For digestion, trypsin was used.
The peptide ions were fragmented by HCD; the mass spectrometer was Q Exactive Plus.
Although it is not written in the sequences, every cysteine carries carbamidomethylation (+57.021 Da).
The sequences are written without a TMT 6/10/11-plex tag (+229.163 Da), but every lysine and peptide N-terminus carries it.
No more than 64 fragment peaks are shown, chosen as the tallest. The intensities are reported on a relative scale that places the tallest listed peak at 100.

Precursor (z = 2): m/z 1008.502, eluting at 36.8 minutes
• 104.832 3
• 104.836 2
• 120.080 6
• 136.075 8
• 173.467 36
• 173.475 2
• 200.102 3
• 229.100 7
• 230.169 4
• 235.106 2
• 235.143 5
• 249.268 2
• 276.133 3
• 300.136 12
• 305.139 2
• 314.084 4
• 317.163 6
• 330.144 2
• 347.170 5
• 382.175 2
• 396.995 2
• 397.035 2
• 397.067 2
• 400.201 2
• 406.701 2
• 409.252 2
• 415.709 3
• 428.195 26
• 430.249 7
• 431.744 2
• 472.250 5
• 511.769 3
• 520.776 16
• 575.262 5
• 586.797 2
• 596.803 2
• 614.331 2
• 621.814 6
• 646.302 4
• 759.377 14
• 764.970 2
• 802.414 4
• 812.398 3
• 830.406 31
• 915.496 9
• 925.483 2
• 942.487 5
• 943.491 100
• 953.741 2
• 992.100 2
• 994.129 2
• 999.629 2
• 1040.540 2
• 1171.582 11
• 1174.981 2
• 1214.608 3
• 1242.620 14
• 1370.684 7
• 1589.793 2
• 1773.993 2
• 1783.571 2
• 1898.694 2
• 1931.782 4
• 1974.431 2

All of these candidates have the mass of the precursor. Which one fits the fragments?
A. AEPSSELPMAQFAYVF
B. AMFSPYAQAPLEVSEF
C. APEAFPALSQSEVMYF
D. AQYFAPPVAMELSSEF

A. b and y ion matches: 8 for A, 0 for B, 0 for C and 0 for D.

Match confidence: 99%
Fragment ions:
Imm-F	120.080
Imm-Y	136.075
internal AQ	200.102
internal PM	229.100
whole tag	230.169
internal AY	235.106
internal QF	276.133
internal PMA	300.136
internal AQF	347.170
internal FAY	382.175
internal PMAQ	428.195
b2	430.249
internal PMAQF	575.262
b4	614.331
internal PMAQFA	646.302
a6	802.414
b6-H2O	812.398
b6	830.406
a7	915.496
b7-H2O	925.483
b7	943.491
b8	1040.540
b9	1171.582
b10	1242.620
b11	1370.684